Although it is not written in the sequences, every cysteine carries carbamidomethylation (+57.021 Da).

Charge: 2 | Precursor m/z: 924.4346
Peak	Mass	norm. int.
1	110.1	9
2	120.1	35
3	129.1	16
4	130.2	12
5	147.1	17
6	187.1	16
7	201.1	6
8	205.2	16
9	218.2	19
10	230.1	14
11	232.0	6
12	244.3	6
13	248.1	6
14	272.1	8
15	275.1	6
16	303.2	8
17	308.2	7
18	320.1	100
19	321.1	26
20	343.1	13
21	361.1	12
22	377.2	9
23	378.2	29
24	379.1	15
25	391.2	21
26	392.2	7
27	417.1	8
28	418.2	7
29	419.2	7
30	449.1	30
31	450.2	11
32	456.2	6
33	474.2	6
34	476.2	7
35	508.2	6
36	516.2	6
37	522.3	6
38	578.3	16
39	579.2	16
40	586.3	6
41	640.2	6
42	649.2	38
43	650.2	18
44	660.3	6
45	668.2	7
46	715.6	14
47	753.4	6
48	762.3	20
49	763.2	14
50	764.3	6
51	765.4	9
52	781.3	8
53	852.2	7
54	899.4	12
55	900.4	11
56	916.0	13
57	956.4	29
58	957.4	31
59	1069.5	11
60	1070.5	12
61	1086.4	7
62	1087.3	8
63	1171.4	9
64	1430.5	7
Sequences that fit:
* FGDVGSDTLGHIAEACAK	99%
Formula: C78H122N22O28S; Calculated monoisotopic mass: 1846.8520 Da; Mass error: +1.5 ppm; Bonds covered: 15 of 17; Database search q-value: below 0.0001; Order taken from the database: F1-G2, S6-D7
Ions assigned: y1 (147.1) | y2 (218.2) | y3 (378.2) | y4 (449.1) | y5 (578.3) | y6 (649.2) | y7 (762.3) | y8 (899.4) | y9 (956.4) | y10 (1069.5) | y11++ (586.3) | y14++ (715.6) | b2 (205.2) | b3 (320.1) | b4 (419.2) | b5 (476.2) | b11 (1086.4) | y1-H2O (129.1) | y2-NH3 (201.1) | y3-NH3 (361.1) | b2-H2O (187.1) | b3-NH3 (303.2) | b7-H2O (660.3) | a4 (391.2) | imm H (110.1) | y4 isotope (450.2)

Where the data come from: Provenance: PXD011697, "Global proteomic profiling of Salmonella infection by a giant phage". Derived from Salmonella phage SPN3US. The digestion used trypsin. The data come from Orbitrap Fusion Lumos. Fragment masses are of low resolution, good to about 0.5 m/z.